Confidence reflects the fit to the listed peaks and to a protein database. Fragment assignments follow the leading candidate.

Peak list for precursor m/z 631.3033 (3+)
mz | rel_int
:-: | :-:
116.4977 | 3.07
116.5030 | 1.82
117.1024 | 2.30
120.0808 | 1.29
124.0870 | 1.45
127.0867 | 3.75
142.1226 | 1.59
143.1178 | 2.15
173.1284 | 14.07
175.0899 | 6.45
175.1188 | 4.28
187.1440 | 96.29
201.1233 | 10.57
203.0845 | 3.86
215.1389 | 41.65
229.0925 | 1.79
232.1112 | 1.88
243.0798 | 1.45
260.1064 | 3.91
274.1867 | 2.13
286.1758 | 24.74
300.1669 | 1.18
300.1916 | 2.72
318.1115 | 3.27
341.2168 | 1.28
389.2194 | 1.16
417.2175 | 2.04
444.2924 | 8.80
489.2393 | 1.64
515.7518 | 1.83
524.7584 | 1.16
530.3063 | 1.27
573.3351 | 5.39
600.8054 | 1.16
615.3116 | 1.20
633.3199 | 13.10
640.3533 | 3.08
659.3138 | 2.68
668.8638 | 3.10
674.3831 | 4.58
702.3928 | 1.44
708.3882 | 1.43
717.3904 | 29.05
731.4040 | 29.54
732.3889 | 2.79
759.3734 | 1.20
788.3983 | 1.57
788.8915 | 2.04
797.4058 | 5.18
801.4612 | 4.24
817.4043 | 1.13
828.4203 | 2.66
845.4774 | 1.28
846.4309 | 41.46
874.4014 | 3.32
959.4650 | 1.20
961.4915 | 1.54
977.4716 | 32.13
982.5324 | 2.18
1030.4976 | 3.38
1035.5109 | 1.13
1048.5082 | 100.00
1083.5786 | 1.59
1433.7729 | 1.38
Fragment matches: 175.12 is y1, 417.22 is y3, 530.31 is y4, 759.37 is y6, 874.40 is y7, 659.31 is b6
Interpretation: THSLYGPYVDNDLQNR (prob. 0.90)
PTMs: none
Formula: C82H122N24O28
Calculated monoisotopic mass: 1890.8860 Da
Precursor error: +1.1 ppm
Organism: Phaffia rhodozyma
Stretches of unproven order: T1-G6, P7-V9, N11-D12, Q14-N15
Apparently also in the isolation window: TVVC[+57.0215]PGPVTHLVPGTGSSK, 3+, precursor 631.67. Ions: 201.12 is b2, 300.19 is b3, 633.32 is y7, 732.39 is y8, 845.48 is y9, 982.53 is y10, 1083.58 is y11, 1433.77 is y15

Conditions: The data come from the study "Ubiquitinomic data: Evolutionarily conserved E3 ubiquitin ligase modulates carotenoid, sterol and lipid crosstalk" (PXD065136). The sample was obtained from Phaffia rhodozyma. Recorded for this sample: strain: CBS 6938; material: cells; time: 12 h culture; extract: K-ε-GG ubiquitin remnant peptide enrichment. The enzyme used for digestion was trypsin. The peptide ions were fragmented by HCD; the mass spectrometer was Q Exactive HF-X.